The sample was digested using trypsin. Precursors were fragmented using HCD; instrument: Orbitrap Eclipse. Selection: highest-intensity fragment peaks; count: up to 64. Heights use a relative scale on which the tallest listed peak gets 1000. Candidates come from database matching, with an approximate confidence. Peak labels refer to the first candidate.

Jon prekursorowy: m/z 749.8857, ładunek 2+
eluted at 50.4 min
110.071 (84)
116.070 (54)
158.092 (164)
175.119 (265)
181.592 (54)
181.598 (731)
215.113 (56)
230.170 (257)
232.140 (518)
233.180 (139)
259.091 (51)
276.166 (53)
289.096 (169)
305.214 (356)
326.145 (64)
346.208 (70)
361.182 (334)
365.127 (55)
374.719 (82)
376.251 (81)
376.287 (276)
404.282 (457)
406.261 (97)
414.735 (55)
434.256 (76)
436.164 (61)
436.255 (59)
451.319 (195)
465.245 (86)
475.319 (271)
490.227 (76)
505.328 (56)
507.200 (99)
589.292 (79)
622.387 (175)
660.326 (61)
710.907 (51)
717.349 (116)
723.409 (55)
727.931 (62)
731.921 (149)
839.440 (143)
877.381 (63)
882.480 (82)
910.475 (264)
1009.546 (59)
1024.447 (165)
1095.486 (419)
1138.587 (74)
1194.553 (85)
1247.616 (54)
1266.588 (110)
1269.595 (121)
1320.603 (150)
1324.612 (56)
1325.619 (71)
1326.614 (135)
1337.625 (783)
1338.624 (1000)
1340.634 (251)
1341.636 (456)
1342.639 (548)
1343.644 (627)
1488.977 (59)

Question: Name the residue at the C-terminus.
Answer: Arginine, written R.

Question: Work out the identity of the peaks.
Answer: 158.092 (y1-NH3); 175.119 (y1); 215.113 (y2-NH3); 232.140 (y2); 289.096 (int(C[Carbamidomethyl]GA)); 305.214 (whole tag); 361.182 (y3); 365.127 (int(FC[Carbamidomethyl]G)); 376.287 (a1); 404.282 (b1); 436.164 (int(AFC[Carbamidomethyl]G)); 475.319 (b2); 490.227 (y4); 589.292 (y5); 622.387 (b3); 660.326 (y6); 717.349 (y7); 839.440 (b5); 877.381 (y8); 882.480 (a6); 910.475 (b6); 1009.546 (b7); 1024.447 (y9); 1095.486 (y10); 1138.587 (b8)

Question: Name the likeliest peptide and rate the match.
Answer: [TMTpro]-VAFC[Carbamidomethyl]GAVEEGR
Probability correct: 99%

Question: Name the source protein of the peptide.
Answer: Aldehyde dehydrogenase family 16 member A1 (Aldh16a1, Q571I9), residues 246 to 256.

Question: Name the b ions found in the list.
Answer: b1, b2, b3, b5, b6, b7 and b8.

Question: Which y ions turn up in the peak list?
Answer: y1, y2, y3, y4, y5, y6, y7, y8, y9 and y10.

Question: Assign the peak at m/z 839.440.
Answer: That's b5 at m/z 839.440, in other words the first 5 residues (VAFCG), charge 1+.